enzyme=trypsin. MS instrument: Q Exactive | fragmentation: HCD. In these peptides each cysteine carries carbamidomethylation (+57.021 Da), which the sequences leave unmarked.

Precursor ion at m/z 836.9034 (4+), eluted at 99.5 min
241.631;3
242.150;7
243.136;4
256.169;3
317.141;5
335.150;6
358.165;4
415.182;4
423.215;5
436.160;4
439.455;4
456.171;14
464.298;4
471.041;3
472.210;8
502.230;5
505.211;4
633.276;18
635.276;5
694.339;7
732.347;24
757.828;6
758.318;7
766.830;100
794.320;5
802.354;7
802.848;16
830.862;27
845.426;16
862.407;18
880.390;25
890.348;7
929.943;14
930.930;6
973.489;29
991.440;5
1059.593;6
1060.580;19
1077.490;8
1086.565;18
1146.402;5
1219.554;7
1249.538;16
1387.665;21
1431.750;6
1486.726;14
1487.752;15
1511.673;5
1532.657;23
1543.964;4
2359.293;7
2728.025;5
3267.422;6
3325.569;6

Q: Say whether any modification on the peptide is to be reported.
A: No, none.

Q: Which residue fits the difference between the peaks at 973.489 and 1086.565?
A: Observed 113.076, residue mass 113.084, matched to leucine or isoleucine (L/I).

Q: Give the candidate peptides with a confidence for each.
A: HFGYQVLQIEDGVVVGAPGEGDNTGGLYHCR (confidence 0.99)

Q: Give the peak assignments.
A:
internal LQ 242.15
internal IE 243.14
b5++ 317.14
y2 335.15
b6-NH3++ 358.17
internal IEDG 415.18
b7++ 423.22
internal PGEGD 456.17
y3 472.21
b4 505.21
b5 633.28
y4 635.28
b12++ 694.34
b6 732.35
y14-H2O++ 757.83
y14-NH3++ 758.32
y14++ 766.83
y15++ 802.35
y16++ 830.86
b7 845.43
y7 862.41
y17++ 880.39
y18++ 929.94
b8 973.49
y9 1077.49
b9 1086.57
y11 1249.54
b12 1387.67
b13 1486.73
y14 1532.66

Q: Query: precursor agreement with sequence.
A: The expected m/z is 836.8993, making the error +4.9 ppm.

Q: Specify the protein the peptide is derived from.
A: Integrin alpha-L (Itgal, P24063), residues 41 to 71.